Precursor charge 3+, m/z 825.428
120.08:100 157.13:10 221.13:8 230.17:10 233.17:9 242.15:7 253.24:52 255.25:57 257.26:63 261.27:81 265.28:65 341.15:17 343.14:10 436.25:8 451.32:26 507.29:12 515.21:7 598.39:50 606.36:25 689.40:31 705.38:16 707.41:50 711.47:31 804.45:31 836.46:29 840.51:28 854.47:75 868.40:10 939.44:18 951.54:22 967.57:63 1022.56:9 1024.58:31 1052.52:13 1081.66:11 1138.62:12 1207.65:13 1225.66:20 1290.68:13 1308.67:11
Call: [+304.2071]-TQGNVFATDAILATLMSC[+57.0215]TR, probability 0.90
Formula: C99[13C]7H177N27[15N]2O34S2
Theoretical neutral mass: 2473.2630 Da
Residues the ladder does not order: T1-N4, F6-A7, T8-I11, T14-R20
Ion assignments: 120.08: F immonium; 804.45: b5; 939.44: y8; 705.38: b4; 1052.52: y9; 868.40: y7; 1022.56: b7

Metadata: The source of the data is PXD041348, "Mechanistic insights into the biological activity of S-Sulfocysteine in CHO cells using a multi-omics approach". The biological source of the sample is Cricetulus griseus. Conditions of this sample: run type: fraction series; strain: CHO-K1 GS; material: cells; extract: tryptic peptides, high pH reversed-phase fraction; fraction: fraction 4. Proteolysis was carried out with trypsin. The data come from timsTOF Pro.